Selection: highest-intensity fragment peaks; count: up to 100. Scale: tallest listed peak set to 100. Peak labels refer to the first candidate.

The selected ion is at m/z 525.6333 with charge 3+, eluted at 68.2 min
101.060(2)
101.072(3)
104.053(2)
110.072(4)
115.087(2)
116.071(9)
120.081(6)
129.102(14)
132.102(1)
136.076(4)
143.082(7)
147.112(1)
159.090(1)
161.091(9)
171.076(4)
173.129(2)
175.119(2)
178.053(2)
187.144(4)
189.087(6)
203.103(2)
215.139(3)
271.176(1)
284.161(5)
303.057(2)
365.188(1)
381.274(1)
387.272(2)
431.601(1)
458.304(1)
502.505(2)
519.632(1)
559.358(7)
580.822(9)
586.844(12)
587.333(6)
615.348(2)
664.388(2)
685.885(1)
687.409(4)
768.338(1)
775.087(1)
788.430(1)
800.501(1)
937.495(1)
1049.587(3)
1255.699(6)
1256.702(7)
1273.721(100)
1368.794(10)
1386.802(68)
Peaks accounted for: 132.102 is y1, 387.272 is y3, 458.304 is y4, 559.358 is y5, 687.409 is y6, 800.501 is y7, 586.844 is y10++, 1273.721 is y11, 1386.802 is y12, 189.087 is b2, 271.176 is y2-NH3, 1255.699 is y11-H2O, 1256.702 is y11-NH3, 1368.794 is y12-H2O, 171.076 is b2-H2O, 284.161 is b3-H2O, 161.091 is a2, 519.632 is p-H2O+++, 187.144 is int TI-CO, 215.139 is int TI, 101.072 is imm Q
Rank 1: STITSREIQTAVRL [99%]
Molecular formula: C66H119N21O23
Intensity explained: 73%
Bonds covered: 9 of 13
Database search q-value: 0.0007
Stretches of unproven order: S1-T2, S5-E7, V12-R13

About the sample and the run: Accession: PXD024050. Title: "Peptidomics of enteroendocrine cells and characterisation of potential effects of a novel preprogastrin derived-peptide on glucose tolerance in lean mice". Origin (species): Mus musculus. Protease digestion: not performed. Instrument of acquisition: Q Exactive.